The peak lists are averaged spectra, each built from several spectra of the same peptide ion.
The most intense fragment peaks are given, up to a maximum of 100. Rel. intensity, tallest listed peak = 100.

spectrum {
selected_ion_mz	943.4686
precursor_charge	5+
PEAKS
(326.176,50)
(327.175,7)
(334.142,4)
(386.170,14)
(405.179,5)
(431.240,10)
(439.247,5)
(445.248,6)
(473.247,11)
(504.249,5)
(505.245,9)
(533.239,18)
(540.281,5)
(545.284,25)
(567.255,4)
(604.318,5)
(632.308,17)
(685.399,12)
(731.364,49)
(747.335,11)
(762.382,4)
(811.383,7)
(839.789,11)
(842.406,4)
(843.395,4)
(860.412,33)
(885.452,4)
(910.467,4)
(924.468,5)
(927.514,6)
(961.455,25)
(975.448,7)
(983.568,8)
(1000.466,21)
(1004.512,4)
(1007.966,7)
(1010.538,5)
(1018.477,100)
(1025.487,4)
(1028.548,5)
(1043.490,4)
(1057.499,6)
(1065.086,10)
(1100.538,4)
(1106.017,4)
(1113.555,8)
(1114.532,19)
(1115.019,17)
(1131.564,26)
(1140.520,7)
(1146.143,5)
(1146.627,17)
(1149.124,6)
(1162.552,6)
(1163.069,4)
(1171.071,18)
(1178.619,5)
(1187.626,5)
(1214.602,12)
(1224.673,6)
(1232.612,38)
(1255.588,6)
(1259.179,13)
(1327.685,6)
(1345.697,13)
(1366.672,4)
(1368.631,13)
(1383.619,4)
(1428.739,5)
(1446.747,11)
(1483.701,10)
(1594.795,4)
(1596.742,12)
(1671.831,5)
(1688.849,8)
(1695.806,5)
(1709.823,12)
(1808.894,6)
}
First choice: AAQDFVDIDLDDVMLHSEVNLPIDFLVNQTLTLGTEWNQQR
Confidence in the match: 99%
Could also be: none
Modifications: none
Calculated mass: 4712.3068 Da
Bonds covered: 18 of 40
Peak identities:
- 326.176: int. PID
- 327.175: int. PID isotope
- 386.170: b4
- 431.240: y3
- 473.247: int. PIDF
- 505.245: a5
- 533.239: b5
- 545.284: y4
- 604.318: a6
- 632.308: b6
- 685.399: int. PIDFLV
- 731.364: y5
- 747.335: b7
- 842.406: b8-18
- 843.395: b8-17
- 885.452: y15-18(2+)
- 961.455: y7
- 975.448: b9
- 1000.466: y8-18
- 1007.966: b18(2+)
- 1018.477: y8
- 1057.499: b19(2+)
- 1106.017: b20-17(2+)
- 1113.555: y9-18
- 1131.564: y9
- 1162.552: b21-17(2+)
- 1163.069: b21-17(2+) isotope
- 1171.071: b21(2+)
- 1178.619: y20-17(2+)
- 1214.602: y10-18
- 1232.612: y10
- 1327.685: y11-18
- 1345.697: y11
- 1428.739: y12-18
- 1446.747: y12
- 1671.831: y14-17
- 1688.849: y14

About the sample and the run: Organism(s): Escherichia coli. Which fragmentation method? HCD.